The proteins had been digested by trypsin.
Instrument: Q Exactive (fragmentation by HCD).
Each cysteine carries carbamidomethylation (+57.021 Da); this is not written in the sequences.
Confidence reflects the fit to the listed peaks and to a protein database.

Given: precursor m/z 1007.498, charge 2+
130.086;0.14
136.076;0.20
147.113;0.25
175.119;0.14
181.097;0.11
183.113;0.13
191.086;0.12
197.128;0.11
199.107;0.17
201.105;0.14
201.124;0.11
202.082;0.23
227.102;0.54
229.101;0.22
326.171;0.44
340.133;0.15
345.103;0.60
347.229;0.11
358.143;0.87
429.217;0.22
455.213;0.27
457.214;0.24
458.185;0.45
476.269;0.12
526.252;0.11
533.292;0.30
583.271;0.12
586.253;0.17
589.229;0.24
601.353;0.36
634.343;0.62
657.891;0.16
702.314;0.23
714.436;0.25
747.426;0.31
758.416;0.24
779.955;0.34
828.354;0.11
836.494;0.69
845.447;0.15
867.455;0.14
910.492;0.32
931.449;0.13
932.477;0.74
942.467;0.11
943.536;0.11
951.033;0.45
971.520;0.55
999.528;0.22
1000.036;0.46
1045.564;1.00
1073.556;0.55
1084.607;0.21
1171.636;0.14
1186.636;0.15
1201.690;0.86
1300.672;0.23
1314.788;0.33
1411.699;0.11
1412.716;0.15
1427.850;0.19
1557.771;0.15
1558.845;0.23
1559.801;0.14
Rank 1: MPEVQ[+0.9840]QNIYYITGESLK
Certainty: 90%
Also possible: MPEVQQ[+0.9840]NIYYITGESLK (5%)
The fragments leave the site open.
PTMs: deamidation on Q5
Chemical formula: C90H140N20O30S
Theoretical neutral mass: 2012.9765 Da
Explained intensity: 36%
Bonds covered: 14 of 16
Neutral mass: 2012.981 Da
Residues the ladder does not order: M1-P2, S15-L16
Explained peaks, assuming the first:
358.143: b3
634.343: y6
1073.556: y9
326.171: PEV internal
910.492: y8
747.426: y7
533.292: y5
455.213: PEVQ[+0.9840] internal
147.113: y1
457.214: b4
1300.672: y11
429.217: a4
229.101: b2
136.076: Imm-Y
586.253: b5
1557.771: y13
340.133: b3-H2O
1186.636: y10
201.105: a2
130.086: y1-NH3
583.271: PEVQ[+0.9840]Q internal
476.269: y4
347.229: y3
828.354: b7
1411.699: y12-NH3